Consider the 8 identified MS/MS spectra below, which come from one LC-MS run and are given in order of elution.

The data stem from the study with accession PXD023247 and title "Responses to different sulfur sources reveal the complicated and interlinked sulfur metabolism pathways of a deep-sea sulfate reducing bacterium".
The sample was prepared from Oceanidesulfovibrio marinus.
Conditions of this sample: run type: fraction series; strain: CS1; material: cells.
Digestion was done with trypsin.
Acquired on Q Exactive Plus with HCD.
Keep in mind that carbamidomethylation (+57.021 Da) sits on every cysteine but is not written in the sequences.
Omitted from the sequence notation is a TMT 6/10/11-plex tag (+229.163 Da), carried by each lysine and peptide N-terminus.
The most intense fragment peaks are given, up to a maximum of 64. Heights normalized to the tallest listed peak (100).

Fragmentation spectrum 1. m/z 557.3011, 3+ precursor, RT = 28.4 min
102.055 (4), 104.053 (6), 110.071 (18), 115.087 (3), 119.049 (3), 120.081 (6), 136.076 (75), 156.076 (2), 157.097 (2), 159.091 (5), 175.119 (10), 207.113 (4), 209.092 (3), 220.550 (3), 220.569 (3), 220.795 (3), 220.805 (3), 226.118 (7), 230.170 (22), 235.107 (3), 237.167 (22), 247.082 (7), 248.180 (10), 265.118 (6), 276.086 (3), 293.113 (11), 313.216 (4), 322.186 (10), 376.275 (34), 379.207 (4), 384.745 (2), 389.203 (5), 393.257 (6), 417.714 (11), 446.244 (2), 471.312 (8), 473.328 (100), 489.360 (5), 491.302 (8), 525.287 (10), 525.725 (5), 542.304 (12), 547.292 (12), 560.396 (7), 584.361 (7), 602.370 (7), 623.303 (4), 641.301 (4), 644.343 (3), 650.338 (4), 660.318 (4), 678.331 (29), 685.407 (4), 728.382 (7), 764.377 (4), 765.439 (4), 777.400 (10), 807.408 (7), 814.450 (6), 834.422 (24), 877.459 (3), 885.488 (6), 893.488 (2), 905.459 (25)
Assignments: {"376.275": "y1 +K", "473.328": "y2 +P", "237.167": "y2²⁺", "602.370": "y3 +E", "765.439": "y4 +Y", "893.488": "y6 +GA", "446.244": "b2 +SE", "547.292": "b3 +T", "678.331": "b4 +M", "777.400": "b5 +V", "834.422": "b6 +G", "905.459": "b7 +A", "584.361": "y3-H2O", "660.318": "b4-H2O", "650.338": "a4", "877.459": "a7", "157.097": "int. VG", "207.113": "int. AY-CO", "235.107": "int. AY", "265.118": "int. YE-CO", "293.113": "int. YE", "102.055": "imm. E", "104.053": "imm. M", "136.076": "imm. Y", "230.170": "intact tag"}
Proposed peptides:
1) SETMVGAYEPK, probability 99%
PTMs: only the fixed ones; Elemental formula: C68[13C]8H122N14[15N]2O23S; Theoretical neutral mass: 1668.8799 Da; Share of listed intensity explained: 65%

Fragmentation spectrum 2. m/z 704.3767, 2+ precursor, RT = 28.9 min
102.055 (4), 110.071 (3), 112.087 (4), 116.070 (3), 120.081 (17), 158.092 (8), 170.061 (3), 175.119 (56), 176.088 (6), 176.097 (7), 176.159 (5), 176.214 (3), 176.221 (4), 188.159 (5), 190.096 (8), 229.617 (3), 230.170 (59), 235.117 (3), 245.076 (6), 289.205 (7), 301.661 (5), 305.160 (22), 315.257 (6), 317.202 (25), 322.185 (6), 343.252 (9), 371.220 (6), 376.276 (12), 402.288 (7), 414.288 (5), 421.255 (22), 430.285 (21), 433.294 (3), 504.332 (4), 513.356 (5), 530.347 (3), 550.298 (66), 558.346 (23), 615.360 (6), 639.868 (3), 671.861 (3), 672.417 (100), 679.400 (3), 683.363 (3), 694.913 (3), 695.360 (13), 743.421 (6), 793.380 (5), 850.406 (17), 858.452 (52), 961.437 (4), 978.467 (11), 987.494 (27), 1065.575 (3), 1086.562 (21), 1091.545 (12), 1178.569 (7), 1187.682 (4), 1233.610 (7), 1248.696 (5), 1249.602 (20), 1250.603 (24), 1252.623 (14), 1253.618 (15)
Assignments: {"175.119": "y1 +R", "322.185": "y2 +F", "421.255": "y3 +V", "550.298": "y4 +E", "793.380": "y7 +GAD", "850.406": "y8 +G", "978.467": "y9 +Q", "1091.545": "y10 +L", "317.202": "b1 +S", "430.285": "b2 +L", "558.346": "b3 +Q", "615.360": "b4 +G", "743.421": "b6 +GA", "858.452": "b7 +D", "987.494": "b8 +E", "1086.562": "b9 +V", "158.092": "y1-NH3", "305.160": "y2-NH3", "961.437": "y9-NH3", "289.205": "a1", "402.288": "a2", "530.347": "a3", "695.360": "p-H2O²⁺", "245.076": "int. DE", "102.055": "imm. E", "112.087": "imm. R-NH3", "120.081": "imm. F", "230.170": "intact tag"}
Proposed peptides:
1) SLQGGADEVFR, probability 99%
PTMs: only the fixed ones; Elemental formula: C58[13C]4H99N16[15N]O20; Theoretical neutral mass: 1406.7357 Da; Share of listed intensity explained: 62%

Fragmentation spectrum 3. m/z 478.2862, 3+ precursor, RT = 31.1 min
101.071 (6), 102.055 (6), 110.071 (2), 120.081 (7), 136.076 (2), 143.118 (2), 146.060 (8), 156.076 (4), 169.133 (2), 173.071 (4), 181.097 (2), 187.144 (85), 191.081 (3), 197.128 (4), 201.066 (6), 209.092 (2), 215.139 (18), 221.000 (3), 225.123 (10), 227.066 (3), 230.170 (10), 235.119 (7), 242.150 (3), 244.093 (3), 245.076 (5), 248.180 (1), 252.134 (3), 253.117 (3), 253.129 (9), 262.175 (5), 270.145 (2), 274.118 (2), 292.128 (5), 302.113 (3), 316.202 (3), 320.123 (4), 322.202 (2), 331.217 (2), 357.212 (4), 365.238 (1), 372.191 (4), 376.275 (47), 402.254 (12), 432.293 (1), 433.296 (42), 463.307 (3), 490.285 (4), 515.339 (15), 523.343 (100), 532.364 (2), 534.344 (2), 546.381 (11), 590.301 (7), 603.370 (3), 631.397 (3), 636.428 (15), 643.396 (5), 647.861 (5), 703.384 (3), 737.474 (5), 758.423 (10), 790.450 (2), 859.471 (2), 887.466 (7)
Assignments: {"376.275": "y1 +K", "433.296": "y2 +G", "546.381": "y3 +L", "790.450": "y5 +DE", "331.217": "b1 +T", "402.254": "b2 +A", "515.339": "b3 +L", "643.396": "b4 +Q", "758.423": "b5 +D", "887.466": "b6 +E", "859.471": "a6", "101.071": "imm. Q", "102.055": "imm. E", "230.170": "intact tag"}
Proposed peptides:
1) TALQDELGK, probability 99%
PTMs: only the fixed ones; Elemental formula: C57[13C]8H111N13[15N]2O20; Theoretical neutral mass: 1431.8339 Da; Share of listed intensity explained: 31%

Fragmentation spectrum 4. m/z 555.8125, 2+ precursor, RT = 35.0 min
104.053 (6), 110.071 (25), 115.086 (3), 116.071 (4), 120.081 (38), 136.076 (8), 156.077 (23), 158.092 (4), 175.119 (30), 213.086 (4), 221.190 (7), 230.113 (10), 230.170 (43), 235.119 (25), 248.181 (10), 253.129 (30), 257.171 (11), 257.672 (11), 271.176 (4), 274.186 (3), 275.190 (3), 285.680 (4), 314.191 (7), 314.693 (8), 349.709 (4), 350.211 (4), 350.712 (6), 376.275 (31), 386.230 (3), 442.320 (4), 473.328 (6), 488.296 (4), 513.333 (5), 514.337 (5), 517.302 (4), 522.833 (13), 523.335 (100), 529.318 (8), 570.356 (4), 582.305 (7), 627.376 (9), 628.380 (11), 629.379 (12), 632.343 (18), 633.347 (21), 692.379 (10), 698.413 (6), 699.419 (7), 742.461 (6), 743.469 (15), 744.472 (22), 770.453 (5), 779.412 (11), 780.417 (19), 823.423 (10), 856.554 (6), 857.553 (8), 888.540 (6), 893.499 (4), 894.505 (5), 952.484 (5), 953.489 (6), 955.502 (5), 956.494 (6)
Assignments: {"175.119": "y1 +R", "582.305": "y4 +YMI", "529.318": "b3 +GLE", "692.379": "b4 +Y", "823.423": "b5 +M", "158.092": "y1-NH3", "271.176": "y2-NH3", "104.053": "imm. M", "136.076": "imm. Y", "230.170": "intact tag"}
Proposed peptides:
1) GLEYMIR, probability 90%
PTMs: only the fixed ones; Elemental formula: C47[13C]4H84N11[15N]O13S; Theoretical neutral mass: 1109.6106 Da; Share of listed intensity explained: 17%

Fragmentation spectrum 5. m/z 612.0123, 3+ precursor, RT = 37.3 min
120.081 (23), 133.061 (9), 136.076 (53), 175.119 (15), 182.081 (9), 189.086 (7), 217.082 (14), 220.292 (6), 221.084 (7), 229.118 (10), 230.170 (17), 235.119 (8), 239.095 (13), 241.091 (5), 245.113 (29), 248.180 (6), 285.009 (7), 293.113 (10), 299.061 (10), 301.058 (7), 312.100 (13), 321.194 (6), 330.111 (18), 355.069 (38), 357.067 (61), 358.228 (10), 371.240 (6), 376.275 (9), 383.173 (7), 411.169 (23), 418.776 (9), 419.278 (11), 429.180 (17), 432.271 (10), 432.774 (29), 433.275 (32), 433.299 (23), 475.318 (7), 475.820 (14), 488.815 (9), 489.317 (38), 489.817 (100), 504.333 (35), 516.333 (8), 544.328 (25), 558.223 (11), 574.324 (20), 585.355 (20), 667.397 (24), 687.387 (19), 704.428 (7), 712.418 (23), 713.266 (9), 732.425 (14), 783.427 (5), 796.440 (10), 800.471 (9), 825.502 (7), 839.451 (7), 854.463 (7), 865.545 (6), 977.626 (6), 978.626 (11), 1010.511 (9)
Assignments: {"175.119": "y1 +R", "371.240": "y3 +PV", "574.324": "y9²⁺", "358.228": "b1 +Q", "687.387": "b4 +TLD", "800.471": "b5 +L", "783.427": "y6-NH3", "854.463": "y7-NH3", "136.076": "imm. Y", "230.170": "intact tag"}
Proposed peptides:
1) QTLDLYACIRPVR, probability 90%
PTMs: only the fixed ones; Elemental formula: C78[13C]4H137N22[15N]O22S; Theoretical neutral mass: 1833.0134 Da; Share of listed intensity explained: 15%

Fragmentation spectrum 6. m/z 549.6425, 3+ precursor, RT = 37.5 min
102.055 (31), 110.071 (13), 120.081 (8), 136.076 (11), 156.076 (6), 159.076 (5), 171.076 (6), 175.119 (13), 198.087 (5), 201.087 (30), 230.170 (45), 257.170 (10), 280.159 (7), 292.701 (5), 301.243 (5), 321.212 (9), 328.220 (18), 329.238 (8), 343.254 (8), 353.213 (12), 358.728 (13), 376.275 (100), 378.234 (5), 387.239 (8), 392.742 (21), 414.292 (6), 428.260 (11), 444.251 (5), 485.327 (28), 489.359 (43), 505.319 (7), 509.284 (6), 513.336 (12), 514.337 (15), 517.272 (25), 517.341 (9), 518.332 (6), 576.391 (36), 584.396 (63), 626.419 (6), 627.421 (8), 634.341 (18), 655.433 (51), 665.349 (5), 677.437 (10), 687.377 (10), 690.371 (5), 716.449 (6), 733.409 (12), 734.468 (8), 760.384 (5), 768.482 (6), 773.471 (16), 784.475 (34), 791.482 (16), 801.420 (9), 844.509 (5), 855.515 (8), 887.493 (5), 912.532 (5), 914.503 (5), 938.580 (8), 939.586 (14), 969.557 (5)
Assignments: {"175.119": "y1 +R", "517.272": "y5", "687.377": "y7 +GI", "801.420": "y8 +N", "914.503": "y9 +L", "329.238": "b1 +V", "634.341": "b4 +TM(ox)G", "733.409": "b5 +V", "301.243": "a1", "230.170": "intact tag"}
Proposed peptides:
1) VTM(ox)GVLNGIGAVDR, probability 90%
PTMs: oxidation on M3; Elemental formula: C67[13C]4H124N19[15N]O22S; Theoretical neutral mass: 1645.9024 Da; Share of listed intensity explained: 16%

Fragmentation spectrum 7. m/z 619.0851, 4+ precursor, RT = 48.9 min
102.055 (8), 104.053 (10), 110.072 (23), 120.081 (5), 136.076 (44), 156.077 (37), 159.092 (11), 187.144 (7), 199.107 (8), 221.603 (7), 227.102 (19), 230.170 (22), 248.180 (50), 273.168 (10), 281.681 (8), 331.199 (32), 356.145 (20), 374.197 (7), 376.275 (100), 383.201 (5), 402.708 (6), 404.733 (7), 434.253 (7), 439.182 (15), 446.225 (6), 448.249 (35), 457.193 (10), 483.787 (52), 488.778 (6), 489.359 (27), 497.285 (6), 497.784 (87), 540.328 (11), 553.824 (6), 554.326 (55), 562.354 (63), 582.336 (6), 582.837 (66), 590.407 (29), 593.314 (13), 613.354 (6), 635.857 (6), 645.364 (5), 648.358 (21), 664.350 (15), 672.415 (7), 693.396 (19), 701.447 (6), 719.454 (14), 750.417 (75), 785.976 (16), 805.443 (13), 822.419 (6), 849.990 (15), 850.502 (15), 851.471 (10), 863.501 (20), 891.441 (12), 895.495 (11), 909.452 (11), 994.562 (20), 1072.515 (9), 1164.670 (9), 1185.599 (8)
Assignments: {"376.275": "y1 +K", "489.359": "y2 +L", "590.407": "y3 +T", "719.454": "y4 +E", "593.314": "b3 +AYE", "664.350": "b4 +A", "822.419": "b6 +TG", "909.452": "b7 +S", "1072.515": "b8 +Y", "1185.599": "b9 +L", "635.857": "y9-H2O²⁺", "891.441": "b7-H2O", "356.145": "int. PEE", "457.193": "int. PEET", "102.055": "imm. E", "136.076": "imm. Y", "230.170": "intact tag"}
Proposed peptides:
1) AYEATGSYLPEETLETLK, probability 99%
PTMs: only the fixed ones; Elemental formula: C106[13C]8H179N21[15N]2O37; Theoretical neutral mass: 2472.3041 Da; Share of listed intensity explained: 27%

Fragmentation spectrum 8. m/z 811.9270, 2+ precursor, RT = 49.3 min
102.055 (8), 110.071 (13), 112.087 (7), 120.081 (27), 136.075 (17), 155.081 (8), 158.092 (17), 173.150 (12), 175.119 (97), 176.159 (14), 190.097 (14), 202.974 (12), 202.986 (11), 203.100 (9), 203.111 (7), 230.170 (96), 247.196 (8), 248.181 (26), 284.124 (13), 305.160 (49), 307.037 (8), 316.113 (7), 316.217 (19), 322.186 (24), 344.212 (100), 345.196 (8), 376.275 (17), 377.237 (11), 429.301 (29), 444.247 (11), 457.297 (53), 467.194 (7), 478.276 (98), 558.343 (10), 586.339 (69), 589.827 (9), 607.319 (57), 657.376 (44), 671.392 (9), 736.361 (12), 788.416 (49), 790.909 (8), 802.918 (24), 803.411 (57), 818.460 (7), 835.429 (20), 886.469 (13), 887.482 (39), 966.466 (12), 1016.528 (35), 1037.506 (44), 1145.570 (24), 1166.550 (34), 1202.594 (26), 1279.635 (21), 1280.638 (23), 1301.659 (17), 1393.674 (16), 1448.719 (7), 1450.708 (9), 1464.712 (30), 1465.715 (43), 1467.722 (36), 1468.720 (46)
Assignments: {"175.119": "y1 +R", "322.186": "y2 +F", "478.276": "y4 +GV", "607.319": "y5 +E", "736.361": "y6 +E", "835.429": "y7 +V", "966.466": "y8 +M", "1037.506": "y9 +A", "1166.550": "y10 +E", "1279.635": "y11 +L", "344.212": "b1 +N", "457.297": "b2 +L", "586.339": "b3 +E", "657.376": "b4 +A", "788.416": "b5 +M", "887.482": "b6 +V", "1016.528": "b7 +E", "1145.570": "b8 +E", "1202.594": "b9 +G", "1301.659": "b10 +V", "1448.719": "b11 +F", "158.092": "y1-NH3", "305.160": "y2-NH3", "316.217": "a1", "429.301": "a2", "558.343": "a3", "802.918": "p-H2O²⁺", "803.411": "p-NH3²⁺", "316.113": "int. EEG", "102.055": "imm. E", "112.087": "imm. R-NH3", "120.081": "imm. F", "230.170": "intact tag", "1280.638": "y11 13C"}
Proposed peptides:
1) NLEAMVEEGVFR, probability 99%
PTMs: only the fixed ones; Elemental formula: C68[13C]4H116N17[15N]O22S; Theoretical neutral mass: 1621.8337 Da; Share of listed intensity explained: 73%